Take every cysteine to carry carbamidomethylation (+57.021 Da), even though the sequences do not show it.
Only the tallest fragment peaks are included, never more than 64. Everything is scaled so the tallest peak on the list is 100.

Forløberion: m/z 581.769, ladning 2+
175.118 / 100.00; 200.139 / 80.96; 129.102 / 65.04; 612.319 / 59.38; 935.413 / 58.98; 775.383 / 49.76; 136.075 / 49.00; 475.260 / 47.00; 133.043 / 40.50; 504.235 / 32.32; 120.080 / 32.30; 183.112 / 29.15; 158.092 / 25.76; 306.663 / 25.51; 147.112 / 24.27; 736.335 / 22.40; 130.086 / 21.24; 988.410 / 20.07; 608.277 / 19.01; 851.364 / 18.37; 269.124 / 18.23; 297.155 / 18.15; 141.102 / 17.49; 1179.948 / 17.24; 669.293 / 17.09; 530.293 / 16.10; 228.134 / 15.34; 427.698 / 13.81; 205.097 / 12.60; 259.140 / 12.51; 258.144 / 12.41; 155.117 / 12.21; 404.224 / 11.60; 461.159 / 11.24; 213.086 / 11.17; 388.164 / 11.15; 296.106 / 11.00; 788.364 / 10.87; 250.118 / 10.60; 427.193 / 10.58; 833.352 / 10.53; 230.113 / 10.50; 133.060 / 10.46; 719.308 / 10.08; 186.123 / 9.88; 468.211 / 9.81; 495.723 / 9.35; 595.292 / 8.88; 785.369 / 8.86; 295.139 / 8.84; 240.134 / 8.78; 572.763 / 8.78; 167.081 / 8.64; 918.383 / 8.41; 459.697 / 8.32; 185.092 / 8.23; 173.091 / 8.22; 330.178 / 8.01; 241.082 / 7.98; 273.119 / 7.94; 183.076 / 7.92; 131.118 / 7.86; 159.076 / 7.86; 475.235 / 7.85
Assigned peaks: 120.08 is F immonium | 158.09 is y1-NH3 | 175.12 is y1 | 273.12 is y2-NH3 | 295.14 is b2-NH3 | 427.19 is b3 | 495.72 is y9-NH3++ | 504.24 is y9++ | 572.76 is precursor-H2O++ | 608.28 is y6 | 669.29 is b6 | 719.31 is y7-NH3 | 736.34 is y7 | 833.35 is y8-H2O | 851.36 is y8 | 988.41 is b9
Hits:
1. [Delta:H(2)C(2)]-ERDQGGFGDR (prob. 65%)

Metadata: The material is from Homo sapiens. Conditions of this sample: strain: OCI-AML5; material: cells. Digestion of the proteins employed trypsin. Measured on Q Exactive HF (HCD).